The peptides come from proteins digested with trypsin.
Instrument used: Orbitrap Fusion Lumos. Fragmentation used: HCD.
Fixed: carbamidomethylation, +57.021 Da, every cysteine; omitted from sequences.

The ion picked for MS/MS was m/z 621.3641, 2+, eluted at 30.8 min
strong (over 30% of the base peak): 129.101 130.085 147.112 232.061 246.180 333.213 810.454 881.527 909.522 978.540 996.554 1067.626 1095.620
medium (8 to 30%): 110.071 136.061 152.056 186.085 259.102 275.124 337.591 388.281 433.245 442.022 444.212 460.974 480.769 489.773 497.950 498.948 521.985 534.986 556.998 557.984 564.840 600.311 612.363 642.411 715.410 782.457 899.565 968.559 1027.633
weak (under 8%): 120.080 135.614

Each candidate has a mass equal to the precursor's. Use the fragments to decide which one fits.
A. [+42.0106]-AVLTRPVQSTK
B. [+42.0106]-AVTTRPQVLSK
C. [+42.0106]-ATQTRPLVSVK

C ([+42.0106]-ATQTRPLVSVK). The number of matched b and y ions is 3 for A, 3 for B and 13 for C.

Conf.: high, 99%
Assigned peaks: 996.554 -> b9, 147.112 -> y1, 1067.626 -> a10, 909.522 -> b8, 1095.620 -> b10, 129.101 -> y1-18, 130.085 -> y1-17, 978.540 -> b9-18, 881.527 -> a8, 333.213 -> y3, 810.454 -> b7, 246.180 -> y2, 600.311 -> b5, 1027.633 -> y9, 612.363 -> precursor-18^2, 899.565 -> y8, 968.559 -> a9, 782.457 -> a7, 564.840 -> y10^2, 444.212 -> b4, 642.411 -> y6, 489.773 -> b9-18^2